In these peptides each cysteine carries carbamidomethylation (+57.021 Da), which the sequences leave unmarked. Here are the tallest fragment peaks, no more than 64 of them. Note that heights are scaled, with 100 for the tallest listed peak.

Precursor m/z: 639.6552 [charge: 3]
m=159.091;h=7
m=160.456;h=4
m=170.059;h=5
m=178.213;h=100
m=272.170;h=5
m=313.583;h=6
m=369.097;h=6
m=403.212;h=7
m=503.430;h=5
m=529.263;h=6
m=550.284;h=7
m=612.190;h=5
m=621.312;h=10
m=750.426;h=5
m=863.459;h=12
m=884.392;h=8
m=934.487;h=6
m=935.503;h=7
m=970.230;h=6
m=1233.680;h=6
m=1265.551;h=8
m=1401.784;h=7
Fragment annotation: y2 (272.170) | y3 (403.212) | y4 (550.284) | y5 (621.312) | y6 (863.459) | y7 (934.487) | b7 (884.392) | immonium W (159.091)
Likeliest peptide: WPVDAWEVAK(gg)AFMPR (99%)
Modifications: a diglycine remnant of ubiquitin on K10
Elemental formula: C90H129N23O22S
Calculated monoisotopic mass: 1915.9403 Da
Intensity explained: 27%
Cleavages seen: 7 of 14
Taxon: Homo sapiens
Precursor neutral mass: 1915.944 Da
Residues the ladder does not order: W1-E7, P14-R15

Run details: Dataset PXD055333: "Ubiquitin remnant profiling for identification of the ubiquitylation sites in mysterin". Sampled organism(s): Homo sapiens. Experimental condition: strain: HEK293T; material: cells; genotype: mysterin RING finger mutant (H4014N) overexpression; extract: K-ε-GG ubiquitin remnant peptide enrichment. Digest: trypsin. Instrument used: Orbitrap Fusion Lumos. Fragmentation used: HCD.